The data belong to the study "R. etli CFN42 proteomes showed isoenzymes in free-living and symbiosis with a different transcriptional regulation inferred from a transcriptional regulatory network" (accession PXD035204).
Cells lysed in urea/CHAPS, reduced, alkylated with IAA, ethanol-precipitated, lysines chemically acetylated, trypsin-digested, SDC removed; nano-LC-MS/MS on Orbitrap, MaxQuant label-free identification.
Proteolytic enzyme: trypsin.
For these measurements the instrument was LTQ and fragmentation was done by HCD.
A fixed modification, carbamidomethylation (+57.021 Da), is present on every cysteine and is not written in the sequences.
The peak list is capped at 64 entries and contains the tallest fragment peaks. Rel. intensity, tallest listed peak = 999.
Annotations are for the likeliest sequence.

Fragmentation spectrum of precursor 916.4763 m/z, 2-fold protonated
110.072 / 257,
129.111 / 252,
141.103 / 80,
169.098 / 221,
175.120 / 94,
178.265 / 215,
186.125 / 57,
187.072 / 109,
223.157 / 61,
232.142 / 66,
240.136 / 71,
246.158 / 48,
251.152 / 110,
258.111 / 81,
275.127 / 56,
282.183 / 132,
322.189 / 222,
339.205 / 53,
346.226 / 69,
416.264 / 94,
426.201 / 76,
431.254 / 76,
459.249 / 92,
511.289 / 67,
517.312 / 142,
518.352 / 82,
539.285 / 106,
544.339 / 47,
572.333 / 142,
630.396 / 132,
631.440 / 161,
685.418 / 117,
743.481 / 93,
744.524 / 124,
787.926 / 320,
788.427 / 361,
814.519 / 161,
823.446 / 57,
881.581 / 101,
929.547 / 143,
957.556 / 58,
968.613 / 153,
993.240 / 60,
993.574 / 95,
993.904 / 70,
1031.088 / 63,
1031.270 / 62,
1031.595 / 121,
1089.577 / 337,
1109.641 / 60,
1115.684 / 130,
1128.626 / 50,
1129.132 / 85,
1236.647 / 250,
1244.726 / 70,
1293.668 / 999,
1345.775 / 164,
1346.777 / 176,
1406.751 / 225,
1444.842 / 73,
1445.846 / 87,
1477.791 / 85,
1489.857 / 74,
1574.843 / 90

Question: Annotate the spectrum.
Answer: 141.103 int. AP-28 | 169.098 int. AP | 175.120 y1 | 187.072 b2 | 240.136 int. APA | 246.158 y2 | 258.111 b3 | 282.183 int. PAL | 339.205 int. PALG | 416.264 y4 | 426.201 b5 | 511.289 a6 | 517.312 y5 | 539.285 b6 | 630.396 y6 | 743.481 y7 | 787.926 y15^2 | 788.427 y15^2 13C | 814.519 y8 | 823.446 y16^2 | 929.547 y9 | 1089.577 y10 | 1236.647 y11 | 1293.668 y12 | 1406.751 y13 | 1477.791 y14 | 1574.843 y15

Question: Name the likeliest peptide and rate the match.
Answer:
#1 GEAPALGFCDALLTGLAR, near certain, 99%

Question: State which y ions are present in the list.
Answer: y1, y2, y4, y5, y6, y7, y8, y9, y10, y11, y12, y13, y14, y15 and y16.

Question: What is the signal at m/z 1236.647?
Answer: m/z 1236.647 is y11: the last 11 residues (FCDALLTGLAR), charge 1+.